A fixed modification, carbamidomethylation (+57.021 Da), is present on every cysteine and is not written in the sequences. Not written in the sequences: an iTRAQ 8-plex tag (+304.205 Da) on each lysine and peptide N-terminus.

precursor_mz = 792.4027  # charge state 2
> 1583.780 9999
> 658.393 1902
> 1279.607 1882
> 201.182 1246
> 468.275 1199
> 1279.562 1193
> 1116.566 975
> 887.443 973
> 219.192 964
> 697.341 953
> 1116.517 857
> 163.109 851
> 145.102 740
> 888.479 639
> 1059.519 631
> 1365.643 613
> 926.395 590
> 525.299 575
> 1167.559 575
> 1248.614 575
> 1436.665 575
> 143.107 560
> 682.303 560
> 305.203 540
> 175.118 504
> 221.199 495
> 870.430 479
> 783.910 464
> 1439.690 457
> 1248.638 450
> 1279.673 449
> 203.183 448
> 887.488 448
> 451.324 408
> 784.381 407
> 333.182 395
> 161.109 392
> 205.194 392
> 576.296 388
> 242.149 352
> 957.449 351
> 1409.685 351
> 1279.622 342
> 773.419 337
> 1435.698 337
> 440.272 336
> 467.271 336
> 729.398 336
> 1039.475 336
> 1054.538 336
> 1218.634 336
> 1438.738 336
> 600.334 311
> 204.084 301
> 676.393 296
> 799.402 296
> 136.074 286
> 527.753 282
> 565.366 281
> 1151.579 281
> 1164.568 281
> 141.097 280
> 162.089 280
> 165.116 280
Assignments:
y5 658.39
b1 468.28
y7 887.44
b4 697.34
y10 1116.52
y9 1059.52
b2 525.30
b8 1167.56
y1 175.12
y7-NH3 870.43
b10 1409.69
y6 773.42
imm(Y) 136.07
Shortlist:
* YGGN(deam)NDLQLER, probability 0.98
Calculated monoisotopic mass: 1582.7894 Da; Error: +0.9 ppm; Explained intensity: 22%

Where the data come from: The sample originates from Arachis hypogaea. Conditions of this sample: run type: fraction series; material: shell; extract: high-pH reversed-phase peptide fraction; itraq channels: mixed treatment conditions. The protease used was trypsin. Instrument = TripleTOF 5600.